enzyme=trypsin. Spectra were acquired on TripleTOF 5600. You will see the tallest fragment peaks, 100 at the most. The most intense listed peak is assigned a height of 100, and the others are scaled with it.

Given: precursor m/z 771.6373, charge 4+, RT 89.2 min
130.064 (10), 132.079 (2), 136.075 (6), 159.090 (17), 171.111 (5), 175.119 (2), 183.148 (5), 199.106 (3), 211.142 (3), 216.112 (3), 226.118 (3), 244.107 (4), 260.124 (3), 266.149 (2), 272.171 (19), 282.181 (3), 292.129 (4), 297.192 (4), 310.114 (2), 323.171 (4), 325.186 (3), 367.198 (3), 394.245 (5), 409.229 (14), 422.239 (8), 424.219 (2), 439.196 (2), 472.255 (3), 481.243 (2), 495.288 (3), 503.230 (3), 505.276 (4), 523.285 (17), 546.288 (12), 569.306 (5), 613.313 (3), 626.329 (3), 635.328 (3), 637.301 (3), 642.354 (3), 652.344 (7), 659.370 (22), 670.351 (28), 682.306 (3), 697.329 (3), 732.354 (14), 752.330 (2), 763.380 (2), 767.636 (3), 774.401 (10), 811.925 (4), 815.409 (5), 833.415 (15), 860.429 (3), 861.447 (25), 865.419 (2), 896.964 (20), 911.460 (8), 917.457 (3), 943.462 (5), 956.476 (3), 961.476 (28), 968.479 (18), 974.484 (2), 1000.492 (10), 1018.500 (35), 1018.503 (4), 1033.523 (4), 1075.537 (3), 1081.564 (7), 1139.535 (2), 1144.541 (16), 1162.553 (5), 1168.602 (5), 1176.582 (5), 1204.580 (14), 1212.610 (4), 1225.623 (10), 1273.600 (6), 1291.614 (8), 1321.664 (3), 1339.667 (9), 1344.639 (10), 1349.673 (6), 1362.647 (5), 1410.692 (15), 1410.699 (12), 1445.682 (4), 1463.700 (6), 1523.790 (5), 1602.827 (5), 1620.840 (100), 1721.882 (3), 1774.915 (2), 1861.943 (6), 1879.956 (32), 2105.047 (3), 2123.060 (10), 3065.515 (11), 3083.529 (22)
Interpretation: TPPAGVFYQGWSATPIANGSLGHDIHHPR, probability 75%; alternatively PTPAGVFYQGWSATPIANGSLGHDIHHPR, probability 20%
Observed mass: 3082.520 Da
Peak labels, taking the likeliest candidate:
ion	m/z
immonium Y	136.075
immonium W	159.090
a2	171.111
y1	175.119
int(PI-CO)	183.148
b2	199.106
int(PI)	211.142
int(GW-CO)	216.112
int(PAG)	226.118
int(GW)	244.107
int(SAT)	260.124
int(PPA)	266.149
y2	272.171
int(PIA)	282.181
int(YQ)	292.129
int(GHD)	310.114
int(PPAG)	323.171
int(PAGV)	325.186
b4	367.198
y3	409.229
int(PPAGV)	422.239
b5	424.219
int(FYQ)	439.196
int(PAGVF)	472.255
b6-H2O	505.276
b6	523.285
y4	546.288
int(PPAGVF)	569.306
y11(2+)	613.313
y5-NH3	642.354
b7-H2O	652.344
y5	659.370
b7	670.351
y6	774.401
b8-H2O	815.409
b8	833.415
y16(2+)	861.447
y17(2+)	896.964
y7	911.460
b9-H2O	943.462
b9	961.476
y8	968.479
b10-H2O	1000.492
b10	1018.500
y19(2+)	1033.523
y9	1081.564
y10	1168.602
a11	1176.582
b11	1204.580
y11	1225.623
b12-H2O	1273.600
b12	1291.614
y12-H2O	1321.664
y12	1339.667
b13-H2O	1344.639
b13	1362.647
y13	1410.699
b14-H2O	1445.682
b14	1463.700
y14	1523.790
y15-H2O	1602.827
y15	1620.840
y16	1721.882
y17-H2O	1774.915
y18-H2O	1861.943
y18	1879.956
y20-H2O	2105.047
y20	2123.060
prec	3083.529